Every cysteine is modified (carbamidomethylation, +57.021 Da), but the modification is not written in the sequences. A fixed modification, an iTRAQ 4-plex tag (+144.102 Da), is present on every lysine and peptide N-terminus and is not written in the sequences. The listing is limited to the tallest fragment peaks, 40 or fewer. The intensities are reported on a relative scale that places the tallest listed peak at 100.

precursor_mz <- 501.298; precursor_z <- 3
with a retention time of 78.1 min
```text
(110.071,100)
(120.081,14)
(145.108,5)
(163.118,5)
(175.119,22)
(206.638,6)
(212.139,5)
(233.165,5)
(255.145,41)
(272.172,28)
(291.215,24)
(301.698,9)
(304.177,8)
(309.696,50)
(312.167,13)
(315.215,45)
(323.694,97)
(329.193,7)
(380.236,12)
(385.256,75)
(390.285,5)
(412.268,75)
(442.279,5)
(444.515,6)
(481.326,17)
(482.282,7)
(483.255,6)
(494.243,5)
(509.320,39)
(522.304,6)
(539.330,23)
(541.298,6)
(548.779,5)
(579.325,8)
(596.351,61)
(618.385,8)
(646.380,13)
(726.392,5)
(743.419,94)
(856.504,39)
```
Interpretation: GLPPHLFGPLGPR, 99%
Modifications: only the fixed ones; Calculated mass: 1500.8687 Da; Taxon: Homo sapiens; Precursor neutral mass: 1500.872 Da
Interpreted peaks:
```text
(110.071,100) "immonium H"
(120.081,14) "immonium F"
(145.108,5) "whole tag"
(163.118,5) "unassigned"
(175.119,22) "y1"
(206.638,6) "unassigned"
(212.139,5) "unassigned"
(233.165,5) "unassigned"
(255.145,41) "y2-NH3"
(272.172,28) "y2"
(291.215,24) "unassigned"
(301.698,9) "unassigned"
(304.177,8) "unassigned"
(309.696,50) "unassigned"
(312.167,13) "y3-NH3"
(315.215,45) "b2"
(323.694,97) "b5++"
(329.193,7) "y3"
(380.236,12) "b6++"
(385.256,75) "unassigned"
(390.285,5) "unassigned"
(412.268,75) "b3"
(442.279,5) "y4"
(444.515,6) "unassigned"
(481.326,17) "a4"
(482.282,7) "b8++"
(483.255,6) "unassigned"
(494.243,5) "unassigned"
(509.320,39) "b4"
(522.304,6) "y5-NH3"
(539.330,23) "y5"
(541.298,6) "unassigned"
(548.779,5) "unassigned"
(579.325,8) "y6-NH3"
(596.351,61) "y6"
(618.385,8) "a5"
(646.380,13) "b5"
(726.392,5) "y7-NH3"
(743.419,94) "y7"
(856.504,39) "y8"
```

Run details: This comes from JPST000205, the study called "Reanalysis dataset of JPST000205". Species sampled: Homo sapiens. The sample: strain: HCT116; material: cells; health: colorectal cancer; itraq mix: metastatic clone (116, 117) vs non-metastatic parent clone (114, 115). Enzyme: trypsin. Mass spectrometer: LTQ Orbitrap Velos.